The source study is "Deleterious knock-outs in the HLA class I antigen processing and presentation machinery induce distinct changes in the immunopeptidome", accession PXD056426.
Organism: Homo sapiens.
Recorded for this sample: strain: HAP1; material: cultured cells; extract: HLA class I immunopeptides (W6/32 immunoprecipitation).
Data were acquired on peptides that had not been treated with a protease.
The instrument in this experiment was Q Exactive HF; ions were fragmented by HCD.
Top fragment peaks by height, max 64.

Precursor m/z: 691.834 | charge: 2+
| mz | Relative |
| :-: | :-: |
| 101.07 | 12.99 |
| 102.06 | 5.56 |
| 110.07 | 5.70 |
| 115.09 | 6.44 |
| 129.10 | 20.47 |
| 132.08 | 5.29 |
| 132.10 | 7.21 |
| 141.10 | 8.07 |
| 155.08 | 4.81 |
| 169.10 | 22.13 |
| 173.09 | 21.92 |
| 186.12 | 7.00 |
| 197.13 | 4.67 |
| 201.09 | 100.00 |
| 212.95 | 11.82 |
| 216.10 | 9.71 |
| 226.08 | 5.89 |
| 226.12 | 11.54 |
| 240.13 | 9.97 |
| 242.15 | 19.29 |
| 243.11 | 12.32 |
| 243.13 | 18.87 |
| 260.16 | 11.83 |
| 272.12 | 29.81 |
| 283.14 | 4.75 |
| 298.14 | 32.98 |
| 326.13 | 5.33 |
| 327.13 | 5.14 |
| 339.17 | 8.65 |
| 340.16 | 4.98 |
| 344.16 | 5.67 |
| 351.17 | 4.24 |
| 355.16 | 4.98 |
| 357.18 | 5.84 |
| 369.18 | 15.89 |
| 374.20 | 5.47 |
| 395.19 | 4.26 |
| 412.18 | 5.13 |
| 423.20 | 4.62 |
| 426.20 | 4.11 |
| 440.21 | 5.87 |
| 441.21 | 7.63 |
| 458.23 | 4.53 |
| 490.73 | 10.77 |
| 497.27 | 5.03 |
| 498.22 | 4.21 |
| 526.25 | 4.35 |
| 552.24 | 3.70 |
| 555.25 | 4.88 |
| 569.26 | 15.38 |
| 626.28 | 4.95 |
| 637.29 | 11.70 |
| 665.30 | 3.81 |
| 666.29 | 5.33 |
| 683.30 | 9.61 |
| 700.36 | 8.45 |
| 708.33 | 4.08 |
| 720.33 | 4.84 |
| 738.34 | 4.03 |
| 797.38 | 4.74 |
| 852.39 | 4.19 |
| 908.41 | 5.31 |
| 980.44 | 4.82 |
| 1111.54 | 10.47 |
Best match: AEAPAEGGPQTNQL
Chance of being right: 99%
Modifications: none | Formula: C57H91N17O23 | Matched intensity: 73% | Bond coverage: 11 of 13 | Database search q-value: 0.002 | Protein match: Zinc finger and BTB domain-containing protein 20 (ZBTB20, Q9HC78) | Position in protein: 413-426 | Species: Homo sapiens | Precursor neutral mass: 1381.653 Da
Labelled peaks:
101.07,Imm-Q
102.06,Imm-E
132.10,y1
141.10,AP-CO internal
155.08,GP internal
169.10,AP internal
173.09,a2
201.09,b2
216.10,TN internal
226.12,PQ internal
240.13,APA internal
242.15,y2-H2O
243.11,NQ internal
243.13,y2-NH3
260.16,y2
272.12,b3
283.14,GPQ internal
298.14,EAP internal
340.16,GGPQ internal
344.16,QTN internal
351.17,b4-H2O
355.16,PAEG internal
357.18,y3-NH3
369.18,b4
374.20,y3
412.18,PAEGG internal
440.21,b5
441.21,PQTN internal
458.23,y4-NH3
569.26,b6
626.28,b7
683.30,b8
700.36,y6
797.38,y8-NH3
908.41,b10
1111.54,y11